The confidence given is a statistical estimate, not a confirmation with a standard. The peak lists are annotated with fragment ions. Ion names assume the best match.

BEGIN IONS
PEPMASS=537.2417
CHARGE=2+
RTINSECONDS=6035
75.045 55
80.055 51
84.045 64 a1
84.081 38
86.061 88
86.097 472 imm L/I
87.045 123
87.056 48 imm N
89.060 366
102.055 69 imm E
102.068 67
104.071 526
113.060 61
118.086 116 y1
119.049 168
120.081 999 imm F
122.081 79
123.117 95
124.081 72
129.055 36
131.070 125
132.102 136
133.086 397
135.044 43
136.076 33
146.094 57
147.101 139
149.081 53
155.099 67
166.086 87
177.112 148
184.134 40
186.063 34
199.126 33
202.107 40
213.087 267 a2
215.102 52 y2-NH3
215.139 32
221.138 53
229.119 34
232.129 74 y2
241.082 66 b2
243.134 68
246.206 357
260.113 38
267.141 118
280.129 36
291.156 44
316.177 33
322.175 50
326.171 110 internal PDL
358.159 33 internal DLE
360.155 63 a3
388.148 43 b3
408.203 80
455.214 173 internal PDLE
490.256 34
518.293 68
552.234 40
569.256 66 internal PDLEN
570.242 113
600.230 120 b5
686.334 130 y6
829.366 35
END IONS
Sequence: (pyro)-QEFPDLENV
Confidence: very likely, 95%
PTMs: cyclisation to pyroglutamate on the N-terminus | Intensity explained: 40% | Backbone bonds with an ion: 5 of 8 | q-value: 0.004 | Protein's organism: Homo sapiens | Precursor neutral mass: 1072.469 Da | Order not shown by the fragments: Q1-E2, P4-D5, L6-E7

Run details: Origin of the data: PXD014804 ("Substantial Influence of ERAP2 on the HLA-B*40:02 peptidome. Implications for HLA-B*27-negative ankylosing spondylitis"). The analysed material came from Homo sapiens. The sample: strain: HMy2.C1R transfected with HLA-B*40:02; material: B lymphoblastoid cells; extract: HLA class I-bound peptides (W6/32 immunoaffinity, acid elution). Digestion: none; peptides measured without protease treatment. MS instrument: Q Exactive | fragmentation: HCD.